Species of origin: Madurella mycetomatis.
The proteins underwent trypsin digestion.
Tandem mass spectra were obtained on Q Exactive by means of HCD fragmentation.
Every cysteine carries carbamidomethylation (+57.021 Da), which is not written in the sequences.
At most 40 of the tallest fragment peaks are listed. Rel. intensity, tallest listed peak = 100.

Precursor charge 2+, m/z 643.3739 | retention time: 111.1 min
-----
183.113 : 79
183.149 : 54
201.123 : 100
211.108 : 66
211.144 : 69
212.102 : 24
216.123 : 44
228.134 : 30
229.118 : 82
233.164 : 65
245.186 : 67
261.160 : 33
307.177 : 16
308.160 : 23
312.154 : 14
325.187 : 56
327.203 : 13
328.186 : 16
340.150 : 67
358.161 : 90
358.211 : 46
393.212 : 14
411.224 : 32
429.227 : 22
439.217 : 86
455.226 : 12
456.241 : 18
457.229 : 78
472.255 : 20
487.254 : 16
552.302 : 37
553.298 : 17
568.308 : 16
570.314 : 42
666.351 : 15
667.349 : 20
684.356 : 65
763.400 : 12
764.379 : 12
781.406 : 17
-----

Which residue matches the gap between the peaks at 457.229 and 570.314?
The gap is 113.085, which matches leucine or isoleucine (L/I), residue mass 113.084.

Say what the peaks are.
internal PL-CO 183.149, a_2 201.123, b_2-H2O 211.108, internal PL 211.144, internal NP 212.102, internal IN 228.134, b_2 229.118, internal LF-CO 233.164, y_2 245.186, internal LF 261.160, internal INP 325.187, internal VIN 327.203, internal VEV 328.186, b_3-H2O 340.150, b_3 358.161, internal PLF 358.211, b_4-H2O 439.217, internal EVIN 456.241, b_4 457.229, internal NPLF 472.255, b_5-H2O 552.302, b_5 570.314, b_6-H2O 666.351, b_6 684.356, b_7-H2O 763.400, b_7-NH3 764.379, b_7 781.406

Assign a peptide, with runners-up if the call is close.
EVEVINPLFLL (near certain, 99%)

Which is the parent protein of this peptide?
Obg-like ATPase 1 (MMYC01_206335, A0A175W112), residues 211 to 221.

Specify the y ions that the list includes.
y2.

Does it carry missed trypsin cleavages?
The peptide contains none.

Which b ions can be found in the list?
b2, b3, b4, b5, b6 and b7.